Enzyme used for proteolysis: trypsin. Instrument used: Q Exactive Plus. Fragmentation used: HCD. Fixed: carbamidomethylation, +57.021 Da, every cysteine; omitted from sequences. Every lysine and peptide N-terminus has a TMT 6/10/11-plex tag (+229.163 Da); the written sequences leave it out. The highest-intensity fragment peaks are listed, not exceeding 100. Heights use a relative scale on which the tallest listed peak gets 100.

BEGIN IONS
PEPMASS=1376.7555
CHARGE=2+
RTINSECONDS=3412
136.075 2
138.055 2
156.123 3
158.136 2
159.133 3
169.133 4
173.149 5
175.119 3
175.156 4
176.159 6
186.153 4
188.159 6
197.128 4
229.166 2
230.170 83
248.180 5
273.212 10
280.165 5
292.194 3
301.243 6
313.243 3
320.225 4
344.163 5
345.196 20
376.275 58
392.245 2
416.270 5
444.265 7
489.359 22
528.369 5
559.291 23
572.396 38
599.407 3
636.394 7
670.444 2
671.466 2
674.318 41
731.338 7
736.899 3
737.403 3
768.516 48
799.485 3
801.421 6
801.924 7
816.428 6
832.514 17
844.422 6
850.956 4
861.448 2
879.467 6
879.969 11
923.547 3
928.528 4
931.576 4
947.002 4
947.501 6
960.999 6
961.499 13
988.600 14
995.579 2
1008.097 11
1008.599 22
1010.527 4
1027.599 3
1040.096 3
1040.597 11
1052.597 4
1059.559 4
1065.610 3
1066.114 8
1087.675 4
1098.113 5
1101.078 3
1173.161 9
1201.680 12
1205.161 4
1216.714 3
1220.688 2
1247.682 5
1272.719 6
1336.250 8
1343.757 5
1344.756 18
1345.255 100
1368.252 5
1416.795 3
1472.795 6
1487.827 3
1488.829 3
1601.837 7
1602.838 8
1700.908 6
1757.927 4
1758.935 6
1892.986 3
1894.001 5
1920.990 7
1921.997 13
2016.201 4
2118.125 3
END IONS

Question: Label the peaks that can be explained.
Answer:
y1 +K	376.275
y2 +I	489.359
y3 +M[Oxidation]	636.394
y5 +PV	832.514
y6 +Y	995.579
y7 +G	1052.597
y15^2	1040.096
b1 +D	345.196
b2 +V	444.265
b3 +D	559.291
b4 +D	674.318
b5 +G	731.338
b6 +L	844.422
b7 +K	1201.680
b8 +A	1272.719
b9 +A	1343.757
b10 +E	1472.795
b10^2	736.899
b11 +E	1601.837
b11^2	801.421
b12 +V	1700.908
b12^2	850.956
b13 +G	1757.927
b13^2	879.467
b14 +Y	1920.990
b14^2	960.999
y3-CH4SO	572.396
y4-CH4SO	671.466
y5-CH4SO	768.516
y6-CH4SO	931.576
y7-CH4SO	988.600
y8-CH4SO	1087.675
y9-CH4SO	1216.714
y11-CH4SO	1416.795
y12-CH4SO	1487.827
y15-CH4SO^2	1008.097
a2	416.270
a6	816.428
a14	1892.986
precursor-CH4SO^2	1344.756
int. PVM[Oxidation]	344.163
int. GLK	528.369
int. GLKA	599.407
imm. Y	136.075
cleaved tag	230.170
b10^2 iso1	737.403
b11^2 iso1	801.924
b13^2 iso1	879.969
b14^2 iso1	961.499
y15-CH4SO^2 iso1	1008.599
y12-CH4SO iso1	1488.829
b11 iso1	1602.838
b13 iso1	1758.935
a14 iso1	1894.001
b14 iso1	1921.997

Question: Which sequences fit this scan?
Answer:
1) DVDDGLKAAEEVGYPVM[Oxidation]IK | very strong

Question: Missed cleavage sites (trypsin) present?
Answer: 1 skipped, after K7.

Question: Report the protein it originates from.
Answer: Acetyl-CoA carboxylase 1 (Acaca, Q5SWU9), residues 292 to 310.